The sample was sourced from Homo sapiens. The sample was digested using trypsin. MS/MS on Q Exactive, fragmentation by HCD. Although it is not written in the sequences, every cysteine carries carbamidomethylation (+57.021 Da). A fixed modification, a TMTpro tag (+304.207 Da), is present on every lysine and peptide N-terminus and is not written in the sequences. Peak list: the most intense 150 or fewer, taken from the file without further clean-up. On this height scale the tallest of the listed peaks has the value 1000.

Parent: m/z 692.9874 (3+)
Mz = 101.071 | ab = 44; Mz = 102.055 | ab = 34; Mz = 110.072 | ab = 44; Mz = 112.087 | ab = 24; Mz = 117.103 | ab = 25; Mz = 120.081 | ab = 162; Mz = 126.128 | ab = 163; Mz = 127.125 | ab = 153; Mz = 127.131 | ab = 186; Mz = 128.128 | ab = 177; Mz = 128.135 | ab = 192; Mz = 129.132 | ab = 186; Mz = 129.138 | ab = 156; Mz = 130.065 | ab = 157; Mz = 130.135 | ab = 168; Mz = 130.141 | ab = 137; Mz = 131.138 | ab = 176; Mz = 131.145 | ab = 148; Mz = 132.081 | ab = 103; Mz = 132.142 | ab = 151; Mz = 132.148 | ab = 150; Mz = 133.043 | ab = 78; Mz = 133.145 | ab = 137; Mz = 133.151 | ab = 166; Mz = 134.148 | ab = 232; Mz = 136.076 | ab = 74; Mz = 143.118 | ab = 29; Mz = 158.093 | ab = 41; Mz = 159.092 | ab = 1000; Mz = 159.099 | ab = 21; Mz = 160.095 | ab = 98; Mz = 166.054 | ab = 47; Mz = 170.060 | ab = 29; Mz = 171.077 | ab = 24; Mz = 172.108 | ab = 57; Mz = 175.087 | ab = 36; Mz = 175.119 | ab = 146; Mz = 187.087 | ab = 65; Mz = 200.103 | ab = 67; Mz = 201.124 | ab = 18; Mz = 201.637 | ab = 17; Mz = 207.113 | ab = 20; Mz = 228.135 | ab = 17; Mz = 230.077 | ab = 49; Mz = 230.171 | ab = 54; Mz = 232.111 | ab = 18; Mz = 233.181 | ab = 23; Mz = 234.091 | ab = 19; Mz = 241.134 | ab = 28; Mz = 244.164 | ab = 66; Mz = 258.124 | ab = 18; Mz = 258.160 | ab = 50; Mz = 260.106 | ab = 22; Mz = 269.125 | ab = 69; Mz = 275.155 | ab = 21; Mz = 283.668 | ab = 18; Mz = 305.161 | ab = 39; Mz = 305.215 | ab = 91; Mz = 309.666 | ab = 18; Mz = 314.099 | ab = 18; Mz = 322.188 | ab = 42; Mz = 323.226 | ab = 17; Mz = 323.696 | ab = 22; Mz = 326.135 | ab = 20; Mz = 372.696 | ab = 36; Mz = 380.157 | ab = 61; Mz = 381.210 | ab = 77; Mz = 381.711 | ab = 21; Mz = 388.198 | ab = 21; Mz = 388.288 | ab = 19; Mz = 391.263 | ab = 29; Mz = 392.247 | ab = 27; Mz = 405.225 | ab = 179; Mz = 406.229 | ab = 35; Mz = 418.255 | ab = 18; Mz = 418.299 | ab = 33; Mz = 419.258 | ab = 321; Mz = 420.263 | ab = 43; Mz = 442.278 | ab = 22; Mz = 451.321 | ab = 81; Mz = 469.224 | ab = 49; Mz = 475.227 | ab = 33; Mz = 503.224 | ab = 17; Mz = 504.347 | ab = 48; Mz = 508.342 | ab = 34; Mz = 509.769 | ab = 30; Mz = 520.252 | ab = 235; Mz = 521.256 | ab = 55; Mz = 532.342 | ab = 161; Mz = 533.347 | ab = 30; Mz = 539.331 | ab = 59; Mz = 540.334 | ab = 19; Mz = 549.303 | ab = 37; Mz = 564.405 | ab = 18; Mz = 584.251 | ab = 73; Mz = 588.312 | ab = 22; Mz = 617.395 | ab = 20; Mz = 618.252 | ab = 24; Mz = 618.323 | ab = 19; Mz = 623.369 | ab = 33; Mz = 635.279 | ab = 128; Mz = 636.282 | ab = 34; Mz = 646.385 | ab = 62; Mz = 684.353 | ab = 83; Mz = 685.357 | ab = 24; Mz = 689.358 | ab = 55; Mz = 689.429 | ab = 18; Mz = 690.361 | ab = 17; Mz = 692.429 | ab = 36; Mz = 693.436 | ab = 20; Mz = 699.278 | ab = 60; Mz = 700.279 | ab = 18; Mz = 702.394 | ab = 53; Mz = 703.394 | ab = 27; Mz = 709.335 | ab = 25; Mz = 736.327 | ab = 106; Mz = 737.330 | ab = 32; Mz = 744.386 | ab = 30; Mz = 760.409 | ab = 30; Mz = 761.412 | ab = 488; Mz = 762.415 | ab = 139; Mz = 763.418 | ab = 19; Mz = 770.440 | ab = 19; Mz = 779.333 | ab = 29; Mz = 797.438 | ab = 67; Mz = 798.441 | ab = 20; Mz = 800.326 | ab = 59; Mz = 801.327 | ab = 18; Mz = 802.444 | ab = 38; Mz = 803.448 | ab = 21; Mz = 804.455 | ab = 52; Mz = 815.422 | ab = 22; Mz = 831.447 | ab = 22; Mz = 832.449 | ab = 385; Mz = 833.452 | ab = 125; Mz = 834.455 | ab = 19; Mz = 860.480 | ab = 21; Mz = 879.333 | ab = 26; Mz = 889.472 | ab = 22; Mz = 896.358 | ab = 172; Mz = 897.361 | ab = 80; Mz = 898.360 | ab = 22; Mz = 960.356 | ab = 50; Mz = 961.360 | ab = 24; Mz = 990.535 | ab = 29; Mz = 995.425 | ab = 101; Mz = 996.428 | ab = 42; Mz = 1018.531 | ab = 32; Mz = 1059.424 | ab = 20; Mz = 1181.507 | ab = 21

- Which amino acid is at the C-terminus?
  Arginine (R)

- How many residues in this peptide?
  Residues: 14.

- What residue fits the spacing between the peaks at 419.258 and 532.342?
  Measured gap 113.084 versus residue mass 113.084: a match to leucine or isoleucine (L/I).

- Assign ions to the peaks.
  175.119: y1; 322.188: y2; 469.224: y3; 584.251: y4; 699.278: y5; 800.326: y6; 960.356: y7; 1059.424: y8; 419.258: b1; 532.342: b2; 646.385: b3; 761.412: b4; 832.449: b5; 1018.531: b6; 158.093: y1-NH3; 305.161: y2-NH3; 405.225: y3-CH4SO; 520.252: y4-CH4SO; 635.279: y5-CH4SO; 736.327: y6-CH4SO; 896.358: y7-CH4SO; 995.425: y8-CH4SO; 1181.507: y9-CH4SO; 744.386: b4-NH3; 815.422: b5-NH3; 391.263: a1; 504.347: a2; 804.455: a5; 990.535: a6; 228.135: int IN; 230.077: int ND; 232.111: int VC-CO; 258.124: int AW; 260.106: int VC; 112.087: imm R-NH3; 120.081: imm F; 133.043: imm C(cam); 159.092: imm W; 305.215: tag ion; 126.128: reporter; 127.125: reporter; 127.131: reporter; 128.128: reporter; 128.135: reporter; 129.132: reporter; 129.138: reporter; 130.135: reporter; 130.141: reporter; 131.138: reporter; 131.145: reporter; 132.142: reporter; 132.148: reporter; 133.145: reporter; 133.151: reporter; 134.148: reporter; 160.095: imm W M+1; 406.229: y3-CH4SO M+1; 420.263: b1 M+1; 521.256: y4-CH4SO M+1; 533.347: b2 M+1; 636.282: y5-CH4SO M+1; 700.279: y5 M+1; 737.330: y6-CH4SO M+1; 762.415: b4 M+1; 763.418: b4 M+2; 801.327: y6 M+1; 833.452: b5 M+1; 834.455: b5 M+2; 897.361: y7-CH4SO M+1; 898.360: y7-CH4SO M+2; 961.360: y7 M+1; 996.428: y8-CH4SO M+1

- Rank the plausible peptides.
  NINDAWVCTN(+0.98)DM(+15.99)FR
Confidence in the match: confident
Next best: none

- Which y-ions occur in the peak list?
  y1, y2, y3, y4, y5, y6, y7 and y8.